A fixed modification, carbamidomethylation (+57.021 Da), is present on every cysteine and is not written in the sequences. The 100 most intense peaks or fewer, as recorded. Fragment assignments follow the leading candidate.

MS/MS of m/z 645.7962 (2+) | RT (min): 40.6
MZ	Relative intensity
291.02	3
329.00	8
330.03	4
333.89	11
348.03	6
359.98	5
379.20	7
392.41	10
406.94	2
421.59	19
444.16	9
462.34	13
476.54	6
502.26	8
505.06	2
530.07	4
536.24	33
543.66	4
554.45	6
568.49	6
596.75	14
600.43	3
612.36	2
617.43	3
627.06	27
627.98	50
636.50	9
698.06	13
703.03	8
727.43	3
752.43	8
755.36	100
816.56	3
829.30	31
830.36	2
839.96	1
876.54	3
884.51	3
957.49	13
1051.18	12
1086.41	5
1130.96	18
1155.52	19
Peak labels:
333.89 → y3
379.20 → a4
444.16 → y4-H2O
462.34 → y4
536.24 → b5
755.36 → y7
829.30 → b8
830.36 → b8 M+1
884.51 → y8
957.49 → b9
1155.52 → b11-H2O
Matches:
  ADGYEPPVQESV - probable
Elemental formula: C56H83N13O22 | Precursor mass error: +0.2 ppm | Cleavages seen: 4 of 11 | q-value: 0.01 | Protein: Small ribosomal subunit protein eS1 (RPS3A, P61247) | Residues: 253-264 | Species: Homo sapiens | Order not fixed by the main ion series: A1-Y4, P6-V8, E10-V12

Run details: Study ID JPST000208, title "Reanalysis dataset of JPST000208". This sample is of Homo sapiens origin. Conditions of this sample: material: cultured cells; health: colorectal cancer; mixed cell lines: SW480 (non-metastatic) and SW620 (metastatic). The digest was prepared with trypsin. Note that the instrument was LTQ Orbitrap Velos. Fragment m/z values are accurate only to about 0.5.